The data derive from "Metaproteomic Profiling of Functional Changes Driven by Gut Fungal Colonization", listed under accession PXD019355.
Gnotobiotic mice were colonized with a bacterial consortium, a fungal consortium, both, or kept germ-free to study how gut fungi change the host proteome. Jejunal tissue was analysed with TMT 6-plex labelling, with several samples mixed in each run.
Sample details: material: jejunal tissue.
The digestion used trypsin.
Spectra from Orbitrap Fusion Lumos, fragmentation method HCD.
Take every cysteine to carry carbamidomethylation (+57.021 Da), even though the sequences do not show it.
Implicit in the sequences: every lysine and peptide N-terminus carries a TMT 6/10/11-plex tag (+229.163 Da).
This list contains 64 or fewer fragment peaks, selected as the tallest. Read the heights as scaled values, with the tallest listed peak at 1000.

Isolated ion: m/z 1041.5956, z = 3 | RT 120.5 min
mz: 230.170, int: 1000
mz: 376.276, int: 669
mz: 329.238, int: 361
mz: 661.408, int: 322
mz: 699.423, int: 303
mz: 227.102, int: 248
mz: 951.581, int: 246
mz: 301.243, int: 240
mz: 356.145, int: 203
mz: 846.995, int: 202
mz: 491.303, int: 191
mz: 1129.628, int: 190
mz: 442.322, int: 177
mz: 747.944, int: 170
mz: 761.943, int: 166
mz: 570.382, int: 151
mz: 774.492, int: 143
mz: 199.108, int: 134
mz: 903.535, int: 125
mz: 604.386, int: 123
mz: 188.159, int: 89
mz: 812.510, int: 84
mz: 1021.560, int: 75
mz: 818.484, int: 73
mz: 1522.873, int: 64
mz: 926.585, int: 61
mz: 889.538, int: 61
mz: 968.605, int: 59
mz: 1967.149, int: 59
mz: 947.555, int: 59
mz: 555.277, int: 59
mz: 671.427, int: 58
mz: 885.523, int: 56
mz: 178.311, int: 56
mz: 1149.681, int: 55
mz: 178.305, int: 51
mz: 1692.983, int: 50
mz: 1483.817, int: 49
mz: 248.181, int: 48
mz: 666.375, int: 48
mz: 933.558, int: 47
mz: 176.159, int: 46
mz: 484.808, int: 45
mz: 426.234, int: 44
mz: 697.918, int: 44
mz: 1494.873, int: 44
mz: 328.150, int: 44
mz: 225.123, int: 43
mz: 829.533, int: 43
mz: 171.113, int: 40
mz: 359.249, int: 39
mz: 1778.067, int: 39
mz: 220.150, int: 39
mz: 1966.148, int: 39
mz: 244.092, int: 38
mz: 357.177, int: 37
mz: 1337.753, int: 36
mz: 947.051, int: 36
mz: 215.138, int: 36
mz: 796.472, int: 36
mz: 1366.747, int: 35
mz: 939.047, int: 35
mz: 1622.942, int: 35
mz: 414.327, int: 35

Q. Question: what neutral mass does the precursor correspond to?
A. That works out to 3121.765 Da: (m/z − 1.00728) × 3.

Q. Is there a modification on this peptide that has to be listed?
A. No modifications to list.

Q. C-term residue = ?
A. Lysine, K.

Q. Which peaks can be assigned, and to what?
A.
y1 +K 376.276
y2 +D 491.303
y3 +L 604.386
y4 +G 661.408
y5 +L 774.492
y6 +E 903.535
y8 +PE 1129.628
b1 +V 329.238
b2 +I 442.322
b3 +Q 570.382
b4 +E 699.423
b5 +L 812.510
b6 +R 968.605
b6++ 484.808
b11 1522.873
b11++ 761.943
b12++ +L 818.484
b13 +G 1692.983
b13++ 846.995
b15++ +IS 947.051
y1-NH3 359.249
y6-H2O 885.523
b6-NH3 951.581
b8-NH3 1149.681
a1 301.243
a2 414.327
a4 671.427
internal LG 171.113
internal PT 199.108
internal TL 215.138
internal PE 227.102
internal NE 244.092
internal TPE 328.150
internal PEE 356.145
internal LNE 357.177
internal PTLN 426.234
internal PTLNE 555.277
intact tag 230.170
b15++ 13C 947.555

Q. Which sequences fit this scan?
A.
1. VIQELRPTLNELGISTPEELGLDK, probability 99%

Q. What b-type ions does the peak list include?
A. b1, b2, b3, b4, b5, b6, b11, b12, b13 and b15.